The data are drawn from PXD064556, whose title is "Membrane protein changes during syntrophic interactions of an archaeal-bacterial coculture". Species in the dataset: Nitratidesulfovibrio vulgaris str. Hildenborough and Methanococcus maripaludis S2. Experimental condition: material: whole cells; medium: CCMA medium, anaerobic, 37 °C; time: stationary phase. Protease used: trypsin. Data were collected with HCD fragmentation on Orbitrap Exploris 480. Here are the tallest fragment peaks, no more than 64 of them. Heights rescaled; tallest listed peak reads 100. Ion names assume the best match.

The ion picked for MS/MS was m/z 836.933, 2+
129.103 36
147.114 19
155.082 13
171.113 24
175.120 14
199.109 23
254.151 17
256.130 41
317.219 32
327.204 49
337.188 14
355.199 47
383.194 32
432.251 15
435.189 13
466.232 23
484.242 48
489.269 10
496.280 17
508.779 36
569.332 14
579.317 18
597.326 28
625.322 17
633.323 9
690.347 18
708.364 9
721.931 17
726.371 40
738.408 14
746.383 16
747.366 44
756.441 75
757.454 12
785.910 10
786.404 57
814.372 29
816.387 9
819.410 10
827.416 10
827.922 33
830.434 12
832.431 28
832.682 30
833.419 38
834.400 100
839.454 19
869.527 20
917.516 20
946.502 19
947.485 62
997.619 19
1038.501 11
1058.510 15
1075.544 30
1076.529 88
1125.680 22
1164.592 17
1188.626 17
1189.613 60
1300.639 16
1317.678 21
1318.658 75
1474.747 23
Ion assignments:
y1 147.114
y3 317.219
y4 432.251
y5 489.269
y7 633.323
y8 690.347
y9 747.366
y10 834.400
y11 947.485
y12 1076.529
y13 1189.613
y14 1318.658
y16 1474.747
y17 2+ 786.404
b2 199.109
b3 256.130
b4 355.199
b5 484.242
b6 597.326
b7 726.371
b8 839.454
y1-H2O 129.103
y10-H2O 816.387
y12-H2O 1058.510
y14-H2O 1300.639
b4-H2O 337.188
b5-H2O 466.232
b6-H2O 579.317
b7-H2O 708.364
a2 171.113
a4 327.204
a6 569.332
precursor-H2O 2+ 827.922
int PG 155.082
int PGV 254.151
int PGVE 383.194
int PGVEI 496.280
int PGVEIE 625.322
Possible identities:
* TPGVEIEISGGGSGN(+0.98)GIK (confident, 98%)
Modified residues: deamidation on N15 | Molecular formula: C70H117N19O28 | Monoisotopic mass: 1671.8315 Da | Bond coverage: 15 of 17 | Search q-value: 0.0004 | Precursor neutral mass: 1671.851 Da